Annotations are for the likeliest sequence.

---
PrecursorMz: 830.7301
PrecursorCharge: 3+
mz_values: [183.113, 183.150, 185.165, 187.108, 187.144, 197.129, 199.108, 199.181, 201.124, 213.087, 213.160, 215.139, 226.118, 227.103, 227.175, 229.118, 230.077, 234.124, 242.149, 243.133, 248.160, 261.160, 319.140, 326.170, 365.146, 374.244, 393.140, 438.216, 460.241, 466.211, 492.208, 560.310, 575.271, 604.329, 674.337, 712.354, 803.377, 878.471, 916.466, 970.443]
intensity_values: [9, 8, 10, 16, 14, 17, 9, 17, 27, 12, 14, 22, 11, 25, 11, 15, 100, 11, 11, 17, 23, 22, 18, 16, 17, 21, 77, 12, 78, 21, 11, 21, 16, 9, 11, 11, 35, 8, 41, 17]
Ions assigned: 248.160 is y2, 460.241 is y4, 575.271 is y5, 674.337 is y6, 803.377 is y7, 916.466 is y8, 230.077 is b2, 393.140 is b3, 492.208 is b4, 365.146 is a3, 187.108 is int. VS, 197.129 is int. VP, 199.108 is int. PE-CO, 199.181 is int. II-CO, 201.124 is int. EV-CO, 213.087 is int. DP, 215.139 is int. EI-CO, 227.103 is int. PE, 227.175 is int. II, 229.118 is int. EV, 243.133 is int. EI, 326.170 is int. VPE
Call: DNYVPEVSALDQ(deam)EIIEVDPDTK [0.75]; DNYVPEVSALDQEIIEVDPDTK isolated at M+1 [0.05]; another sequence or form [0.20]
Deamidation and a 13C precursor both add about 1 Da.

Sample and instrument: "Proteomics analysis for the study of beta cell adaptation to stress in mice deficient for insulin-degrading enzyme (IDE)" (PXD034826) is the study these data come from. The sample was taken from Mus musculus. Recorded for this sample: strain: NOD; material: pancreatic islets. The protease used was trypsin. The measurements were made on timsTOF. The software merged each recognised isotope cluster into one peak at charge 1.